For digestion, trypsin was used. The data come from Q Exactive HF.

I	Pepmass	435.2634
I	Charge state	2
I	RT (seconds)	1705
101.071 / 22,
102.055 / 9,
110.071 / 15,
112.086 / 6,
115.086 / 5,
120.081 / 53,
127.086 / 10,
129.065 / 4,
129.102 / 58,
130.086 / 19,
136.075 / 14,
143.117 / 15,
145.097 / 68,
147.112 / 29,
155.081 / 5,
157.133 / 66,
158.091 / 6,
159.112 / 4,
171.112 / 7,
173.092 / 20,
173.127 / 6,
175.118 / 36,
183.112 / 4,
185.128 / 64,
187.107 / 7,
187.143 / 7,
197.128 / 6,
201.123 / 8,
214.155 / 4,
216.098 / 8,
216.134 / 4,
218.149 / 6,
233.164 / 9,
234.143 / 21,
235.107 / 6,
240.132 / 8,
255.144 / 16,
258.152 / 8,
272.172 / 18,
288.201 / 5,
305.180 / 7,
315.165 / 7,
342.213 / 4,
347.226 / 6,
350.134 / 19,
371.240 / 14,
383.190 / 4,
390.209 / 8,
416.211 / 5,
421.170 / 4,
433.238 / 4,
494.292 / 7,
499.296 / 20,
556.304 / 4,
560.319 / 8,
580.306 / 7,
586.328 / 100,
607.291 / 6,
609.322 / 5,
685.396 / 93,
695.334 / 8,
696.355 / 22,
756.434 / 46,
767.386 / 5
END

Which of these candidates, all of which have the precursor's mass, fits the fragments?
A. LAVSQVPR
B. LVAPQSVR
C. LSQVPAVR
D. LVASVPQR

(A)

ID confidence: 0.99
Ion assignments: {"175.12": "y1", "272.17": "y2", "371.24": "y3", "586.33": "y5", "685.40": "y6", "756.43": "y7", "185.13": "b2", "158.09": "y1-NH3", "255.14": "y2-NH3", "157.13": "a2", "143.12": "AV-CO internal", "159.11": "VS-CO internal", "171.11": "AV internal", "187.11": "VS internal", "197.13": "VP internal", "216.10": "SQ internal", "315.17": "VSQ internal", "101.07": "imm(Q)", "112.09": "imm(R-NH3)"}